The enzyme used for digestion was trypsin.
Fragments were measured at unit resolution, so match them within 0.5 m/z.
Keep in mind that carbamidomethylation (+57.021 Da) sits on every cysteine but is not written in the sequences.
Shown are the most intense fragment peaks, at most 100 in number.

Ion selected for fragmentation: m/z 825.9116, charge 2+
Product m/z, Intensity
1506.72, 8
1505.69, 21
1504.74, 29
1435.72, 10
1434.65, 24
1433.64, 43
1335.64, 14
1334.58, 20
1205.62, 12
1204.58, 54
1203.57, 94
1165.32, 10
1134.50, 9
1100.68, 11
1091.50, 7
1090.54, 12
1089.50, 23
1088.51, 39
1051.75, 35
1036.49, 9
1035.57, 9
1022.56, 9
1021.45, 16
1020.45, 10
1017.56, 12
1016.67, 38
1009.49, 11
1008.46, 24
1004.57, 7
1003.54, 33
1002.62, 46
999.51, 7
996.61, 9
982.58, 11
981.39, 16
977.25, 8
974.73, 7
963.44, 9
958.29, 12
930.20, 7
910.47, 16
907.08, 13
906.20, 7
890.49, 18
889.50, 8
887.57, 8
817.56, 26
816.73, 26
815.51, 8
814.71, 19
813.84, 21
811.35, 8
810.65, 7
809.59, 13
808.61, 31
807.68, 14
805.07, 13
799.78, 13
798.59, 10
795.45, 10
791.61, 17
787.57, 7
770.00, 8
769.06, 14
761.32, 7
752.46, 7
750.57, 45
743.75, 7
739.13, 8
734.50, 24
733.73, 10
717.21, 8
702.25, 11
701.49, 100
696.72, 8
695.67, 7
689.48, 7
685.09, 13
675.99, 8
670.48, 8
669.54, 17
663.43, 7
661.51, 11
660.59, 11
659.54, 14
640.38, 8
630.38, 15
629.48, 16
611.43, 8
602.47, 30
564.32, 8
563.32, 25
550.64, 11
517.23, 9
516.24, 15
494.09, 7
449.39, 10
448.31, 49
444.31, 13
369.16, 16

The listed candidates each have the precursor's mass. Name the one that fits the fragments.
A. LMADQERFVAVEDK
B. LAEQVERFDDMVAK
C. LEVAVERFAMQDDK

The answer is B. The matched b and y ions number 10 for A, 15 for B and 4 for C.

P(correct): 0.99
Fragment assignments:
mz,ion
448.31,y4+
449.39,y4+ iso1
563.32,y5+
564.32,y5+ iso1
669.54,y11++
963.44,y8-H2O+
981.39,y8+
982.58,y8+ iso1
1088.51,b9+
1089.50,b9+ iso1
1203.57,b10+
1204.58,b10+ iso1
1334.58,b11+
1335.64,b11+ iso1
1433.64,b12+
1434.65,b12+ iso1
1504.74,b13+
1505.69,b13+ iso1